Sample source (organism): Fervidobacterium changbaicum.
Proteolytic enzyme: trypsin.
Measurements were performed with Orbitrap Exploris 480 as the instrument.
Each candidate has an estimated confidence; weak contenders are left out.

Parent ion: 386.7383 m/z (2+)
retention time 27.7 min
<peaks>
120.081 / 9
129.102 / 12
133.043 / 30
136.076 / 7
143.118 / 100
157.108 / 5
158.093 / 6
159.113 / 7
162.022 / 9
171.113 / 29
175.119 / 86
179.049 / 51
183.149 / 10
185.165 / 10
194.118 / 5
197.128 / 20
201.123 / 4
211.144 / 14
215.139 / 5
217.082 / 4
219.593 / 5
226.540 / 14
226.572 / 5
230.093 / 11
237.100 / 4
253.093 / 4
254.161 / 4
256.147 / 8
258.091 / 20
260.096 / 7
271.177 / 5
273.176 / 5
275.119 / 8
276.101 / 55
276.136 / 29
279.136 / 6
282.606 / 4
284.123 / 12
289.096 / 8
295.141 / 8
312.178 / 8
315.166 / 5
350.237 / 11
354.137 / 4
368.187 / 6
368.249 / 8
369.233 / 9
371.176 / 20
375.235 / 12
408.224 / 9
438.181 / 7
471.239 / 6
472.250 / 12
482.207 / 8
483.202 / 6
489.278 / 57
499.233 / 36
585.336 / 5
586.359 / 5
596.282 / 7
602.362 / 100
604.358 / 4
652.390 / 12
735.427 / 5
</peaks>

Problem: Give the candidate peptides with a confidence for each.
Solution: AVINSIR
P(correct): 95%
Close rivals: none close

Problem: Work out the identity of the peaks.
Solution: 143.118: a_2 | 157.108: y_1-H2O | 158.093: y_1-NH3 | 171.113: b_2 | 175.119: y_1 | 201.123: internal SI | 271.177: y_2-NH3 | 315.166: internal INS | 375.235: y_3 | 472.250: y_4-NH3 | 489.278: y_4 | 585.336: y_5-NH3 | 602.362: y_5